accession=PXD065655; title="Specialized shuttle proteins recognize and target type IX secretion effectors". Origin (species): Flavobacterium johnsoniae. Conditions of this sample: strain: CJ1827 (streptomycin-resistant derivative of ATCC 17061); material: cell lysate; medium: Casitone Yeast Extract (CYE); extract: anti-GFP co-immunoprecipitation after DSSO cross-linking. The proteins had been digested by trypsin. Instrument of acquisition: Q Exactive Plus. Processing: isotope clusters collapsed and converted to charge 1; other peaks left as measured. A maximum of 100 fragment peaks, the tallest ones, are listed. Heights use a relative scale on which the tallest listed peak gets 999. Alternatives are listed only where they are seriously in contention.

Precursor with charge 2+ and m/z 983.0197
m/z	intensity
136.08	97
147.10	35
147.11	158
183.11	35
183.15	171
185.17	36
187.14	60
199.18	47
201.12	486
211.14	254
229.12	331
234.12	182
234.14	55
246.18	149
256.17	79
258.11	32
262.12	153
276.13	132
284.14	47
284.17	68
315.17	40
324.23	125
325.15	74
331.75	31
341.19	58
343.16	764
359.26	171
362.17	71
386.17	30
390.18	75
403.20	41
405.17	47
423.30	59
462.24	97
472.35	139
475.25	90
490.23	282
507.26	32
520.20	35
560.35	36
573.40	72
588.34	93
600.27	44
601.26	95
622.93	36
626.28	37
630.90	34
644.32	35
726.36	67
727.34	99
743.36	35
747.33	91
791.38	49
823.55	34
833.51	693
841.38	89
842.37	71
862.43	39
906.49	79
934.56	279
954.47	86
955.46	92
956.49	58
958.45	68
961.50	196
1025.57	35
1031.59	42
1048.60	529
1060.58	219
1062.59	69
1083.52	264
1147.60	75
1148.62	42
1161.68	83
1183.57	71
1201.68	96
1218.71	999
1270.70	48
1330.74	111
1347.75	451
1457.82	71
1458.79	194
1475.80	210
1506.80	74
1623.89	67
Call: DLNFQEGLNTPYTLIVK - very strong
Calculated monoisotopic mass: 1964.0255 Da
Mass error: -0.3 ppm
Backbone bonds with an ion: 14 of 16
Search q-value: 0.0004
Order not shown by the fragments: D1-L2, P11-Y12
Interpreted peaks: y11 at 1218.71; b3 at 343.16; y7 at 833.51; y9 at 1048.60; a2 at 201.12; y12 at 1347.75; b2 at 229.12; b4 at 490.23; y8 at 934.56; y13 at 1475.80; y13-NH3 at 1458.79; int(NF-CO) at 234.12; y3 at 359.26; y1 at 147.11; int(NF) at 262.12; y2 at 246.18; y4 at 472.35; int(FQ) at 276.13; immonium Y at 136.08; a4 at 462.24; y11-NH3 at 1201.68; b5-NH3 at 601.26; int(PYTLI) at 588.34; b6 at 747.33; int(PYTL) at 475.25; y10 at 1161.68; int(NFQ) at 390.18; b3-H2O at 325.15; y5 at 573.40; int(TPY) at 362.17; int(FQE) at 405.17; b5-H2O at 600.27; a3 at 315.17; int(QE) at 258.11